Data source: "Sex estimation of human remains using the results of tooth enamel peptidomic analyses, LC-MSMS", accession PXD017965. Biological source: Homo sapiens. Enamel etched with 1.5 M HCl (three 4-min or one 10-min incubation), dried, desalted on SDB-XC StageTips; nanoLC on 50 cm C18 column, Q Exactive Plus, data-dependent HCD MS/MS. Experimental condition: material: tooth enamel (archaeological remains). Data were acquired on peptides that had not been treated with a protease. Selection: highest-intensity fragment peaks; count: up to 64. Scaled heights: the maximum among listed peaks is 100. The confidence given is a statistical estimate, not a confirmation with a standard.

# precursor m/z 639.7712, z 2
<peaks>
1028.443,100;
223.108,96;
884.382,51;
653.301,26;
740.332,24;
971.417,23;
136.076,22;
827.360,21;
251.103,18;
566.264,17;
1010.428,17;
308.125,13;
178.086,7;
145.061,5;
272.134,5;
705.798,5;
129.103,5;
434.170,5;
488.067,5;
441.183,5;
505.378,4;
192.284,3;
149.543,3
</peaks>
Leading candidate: SYGSGSSSGGYRGG
Estimated probability: 99%
Close rivals: n/a
PTMs: none | Chemical formula: C51H75N17O22 | Calculated mass: 1277.5273 Da | Mass error: +0.5 ppm | Matched intensity: 92% | Cleavages seen: 7 of 13 | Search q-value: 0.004 | From protein: Keratin, type II cytoskeletal 1 (KRT1, P04264) | Taxon: Homo sapiens | Residues whose order the peaks leave open: S1-Y2, G9-G14
Peak labels:
- y6, 566.264
- y7, 653.301
- y8, 740.332
- y9, 827.360
- y10, 884.382
- y11, 971.417
- y12, 1028.443
- b2, 251.103
- b3, 308.125
- y3-17, 272.134
- y12-18, 1010.428
- b5-18, 434.170
- a2, 223.108
- internal-GS, 145.061
- imm. Y, 136.076